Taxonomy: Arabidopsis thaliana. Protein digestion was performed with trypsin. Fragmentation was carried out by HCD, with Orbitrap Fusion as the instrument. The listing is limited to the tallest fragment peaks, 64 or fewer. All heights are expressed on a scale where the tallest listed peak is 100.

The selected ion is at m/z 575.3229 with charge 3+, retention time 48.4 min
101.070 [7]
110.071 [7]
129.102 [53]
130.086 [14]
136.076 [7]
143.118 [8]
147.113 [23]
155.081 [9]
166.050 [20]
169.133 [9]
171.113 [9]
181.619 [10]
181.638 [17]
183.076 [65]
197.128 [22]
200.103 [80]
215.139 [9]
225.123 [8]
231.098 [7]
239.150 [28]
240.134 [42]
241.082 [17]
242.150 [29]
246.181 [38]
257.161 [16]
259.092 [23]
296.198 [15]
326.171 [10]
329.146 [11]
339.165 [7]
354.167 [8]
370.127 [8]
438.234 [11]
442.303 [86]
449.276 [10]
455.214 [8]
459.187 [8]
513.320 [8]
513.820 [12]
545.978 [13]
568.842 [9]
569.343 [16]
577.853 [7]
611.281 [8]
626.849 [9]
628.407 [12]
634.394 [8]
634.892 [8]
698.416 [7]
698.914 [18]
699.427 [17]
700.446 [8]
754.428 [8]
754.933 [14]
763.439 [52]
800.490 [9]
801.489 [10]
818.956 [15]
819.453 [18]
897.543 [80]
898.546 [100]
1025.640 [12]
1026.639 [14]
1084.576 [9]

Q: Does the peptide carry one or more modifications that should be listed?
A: None.

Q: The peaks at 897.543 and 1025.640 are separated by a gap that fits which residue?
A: They sit 128.097 apart, and that matches lysine (K) (residue mass 128.095).

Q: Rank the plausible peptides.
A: AQEEIQKPTASVPVVK
Match confidence: near certain

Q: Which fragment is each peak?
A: y4 at 442.303, b2 at 200.103, y9 at 897.543, b2-NH3 at 183.076, y1-H2O at 129.102, y2 at 246.181, y1 at 147.113, internal VPV at 296.198, y10 13C at 1026.639, y1-NH3 at 130.086, y6 at 628.407, y10 at 1025.640, b3 at 329.146, y9 2+ at 449.276, y8 at 800.490, y11-NH3 2+ at 568.842, y10 2+ at 513.320, y14-NH3 2+ at 754.428, y13 2+ at 698.416, immonium Q at 101.070

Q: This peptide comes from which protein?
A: Patellin-2 (PATL2, Q56ZI2), residues 2 to 17; it is shared, with other genes numbering 4.